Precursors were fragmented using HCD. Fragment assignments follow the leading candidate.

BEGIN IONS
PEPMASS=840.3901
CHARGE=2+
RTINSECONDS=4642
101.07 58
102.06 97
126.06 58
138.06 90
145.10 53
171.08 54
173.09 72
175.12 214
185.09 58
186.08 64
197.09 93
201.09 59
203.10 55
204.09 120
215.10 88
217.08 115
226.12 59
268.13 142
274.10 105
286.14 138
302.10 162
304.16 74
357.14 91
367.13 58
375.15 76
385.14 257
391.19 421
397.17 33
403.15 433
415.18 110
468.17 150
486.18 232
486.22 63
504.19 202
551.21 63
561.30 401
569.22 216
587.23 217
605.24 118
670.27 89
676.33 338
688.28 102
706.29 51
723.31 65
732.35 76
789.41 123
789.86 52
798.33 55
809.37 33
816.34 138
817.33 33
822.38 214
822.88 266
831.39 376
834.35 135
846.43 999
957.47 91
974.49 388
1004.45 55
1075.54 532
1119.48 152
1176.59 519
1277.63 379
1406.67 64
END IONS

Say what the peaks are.
  175.12 y1
  304.16 y2
  391.19 y3
  561.30 y5
  676.33 y6
  789.41 y7
  846.43 y8
  974.49 y9
  1075.54 y10
  1176.59 y11
  1277.63 y12
  1406.67 y13
  732.35 y14^2
  789.86 y15^2
  217.08 b2
  274.10 b3
  403.15 b4
  504.19 b5
  605.24 b6
  706.29 b7
  834.35 b8
  1004.45 b10
  1119.48 b11
  957.47 y9-17
  385.14 b4-18
  486.18 b5-18
  587.23 b6-18
  688.28 b7-18
  816.34 b8-18
  817.33 b8-17
  375.15 a4
  831.39 p-18^2
  185.09 int. TT-18
  203.10 int. TT
  286.14 int. GLD
  302.10 int. N[Deamidated]GE
  101.07 imm. Q
  102.06 imm. E

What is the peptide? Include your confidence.
TN[Deamidated]GETTTQGLDGLSER
Est. probability: 0.99

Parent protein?
Fructose-bisphosphate aldolase A (ALDOA, P04075), residues 119 to 134.